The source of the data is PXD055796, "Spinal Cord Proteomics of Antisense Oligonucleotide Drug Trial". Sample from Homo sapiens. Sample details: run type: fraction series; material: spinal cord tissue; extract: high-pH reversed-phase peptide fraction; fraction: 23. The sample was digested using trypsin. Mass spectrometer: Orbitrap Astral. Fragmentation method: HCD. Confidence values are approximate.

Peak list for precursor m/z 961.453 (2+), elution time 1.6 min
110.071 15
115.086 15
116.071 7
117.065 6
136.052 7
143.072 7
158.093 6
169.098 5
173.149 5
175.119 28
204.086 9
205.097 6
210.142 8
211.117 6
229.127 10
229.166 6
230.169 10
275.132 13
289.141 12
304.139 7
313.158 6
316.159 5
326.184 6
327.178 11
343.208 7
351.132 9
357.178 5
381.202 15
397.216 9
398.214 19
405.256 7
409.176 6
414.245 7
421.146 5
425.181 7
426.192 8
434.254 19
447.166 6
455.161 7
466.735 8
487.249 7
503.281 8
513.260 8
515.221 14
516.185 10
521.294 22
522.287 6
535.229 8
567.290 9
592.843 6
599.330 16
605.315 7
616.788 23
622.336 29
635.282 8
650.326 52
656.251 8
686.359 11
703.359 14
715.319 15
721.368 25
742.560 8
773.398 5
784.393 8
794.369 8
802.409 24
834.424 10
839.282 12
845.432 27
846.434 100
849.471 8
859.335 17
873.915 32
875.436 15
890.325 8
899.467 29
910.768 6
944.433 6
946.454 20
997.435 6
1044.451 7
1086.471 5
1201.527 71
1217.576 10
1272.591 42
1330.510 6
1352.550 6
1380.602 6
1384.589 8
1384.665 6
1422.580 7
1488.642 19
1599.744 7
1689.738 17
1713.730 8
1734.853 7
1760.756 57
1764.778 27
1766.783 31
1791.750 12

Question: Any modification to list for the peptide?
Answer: Yes, it is modified: a TMTpro tag on the N-terminus and carbamidomethylation on C9.

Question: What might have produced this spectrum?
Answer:
- [TMTpro]-ESEAPGGGC[Carbamidomethyl]SSGGAAPAR (prob. 0.99)

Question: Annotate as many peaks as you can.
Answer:
y1: 175.119
y3: 343.208
y4: 414.245
y7: 599.330
y8: 686.359
y9: 773.398
y14: 1201.527
y15: 1272.591
y17: 1488.642
b1: 434.254
b2: 521.294
b3: 650.326
b4: 721.368
b6: 875.436
b12: 1380.602
y1-NH3: 158.093
y2-NH3: 229.127
y3-NH3: 326.184
y4-NH3: 397.216
y12-H2O 2+: 515.221
y13-H2O: 1086.471
y16-NH3: 1384.589
b2-H2O: 503.281
b4-H2O: 703.359
a3: 622.336
internal-PGGGC[Carbamidomethyl]S: 516.185

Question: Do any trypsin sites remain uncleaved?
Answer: There are none.